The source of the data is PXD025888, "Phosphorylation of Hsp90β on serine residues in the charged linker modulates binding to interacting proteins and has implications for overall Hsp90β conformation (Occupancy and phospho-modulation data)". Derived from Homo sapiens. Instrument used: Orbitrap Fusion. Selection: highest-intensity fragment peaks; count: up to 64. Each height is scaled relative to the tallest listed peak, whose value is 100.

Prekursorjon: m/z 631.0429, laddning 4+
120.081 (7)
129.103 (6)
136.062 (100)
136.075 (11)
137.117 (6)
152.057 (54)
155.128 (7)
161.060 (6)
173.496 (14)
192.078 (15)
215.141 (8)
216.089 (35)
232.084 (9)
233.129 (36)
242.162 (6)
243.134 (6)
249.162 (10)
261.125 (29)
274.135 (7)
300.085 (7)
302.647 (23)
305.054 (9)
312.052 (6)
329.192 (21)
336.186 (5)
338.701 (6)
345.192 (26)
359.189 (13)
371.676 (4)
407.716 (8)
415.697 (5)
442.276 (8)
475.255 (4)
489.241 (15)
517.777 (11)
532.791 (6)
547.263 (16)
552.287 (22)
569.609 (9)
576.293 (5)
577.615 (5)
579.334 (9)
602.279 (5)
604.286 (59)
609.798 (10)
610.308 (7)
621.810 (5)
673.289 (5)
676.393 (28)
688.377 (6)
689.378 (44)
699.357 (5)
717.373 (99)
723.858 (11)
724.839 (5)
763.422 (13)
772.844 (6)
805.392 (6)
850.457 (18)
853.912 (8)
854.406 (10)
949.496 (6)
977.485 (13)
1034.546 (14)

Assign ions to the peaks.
{"y1": 155.128, "y2": 242.162, "y3": 329.192, "y4": 442.276, "y5": 579.334, "y6": 676.393, "y6^2+": 338.701, "y7": 763.422, "y8": 850.457, "y10": 1034.546, "y10^2+": 517.777, "y14^2+": 772.844, "y16^3+": 602.279, "b4": 547.263, "b4^2+": 274.135, "b5": 604.286, "b5^2+": 302.647, "b6": 717.373, "b6^2+": 359.189, "b7^2+": 407.716, "b8": 977.485, "b8^2+": 489.241, "y1-18": 137.117, "y11-98^2+": 552.287, "y12-98^2+": 609.798, "y14-98^2+": 723.858, "y15-98^2+": 805.392, "y16-98^2+": 853.912, "b6-18": 699.357, "a5": 576.293, "a6": 689.378, "a8": 949.496, "internal PY-28": 233.129, "internal PY": 261.125, "imm. Y": 136.075, "y12-98^2+ isotope": 610.308, "y16-98^2+ isotope": 854.406}

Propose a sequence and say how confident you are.
R[Label:13C(6)15N(4)]HQDGLPYIDDS[Phospho]PSSSPHLSSK[Label:13C(6)15N(2)]
Confidence: 0.99
Lower-ranked matches: none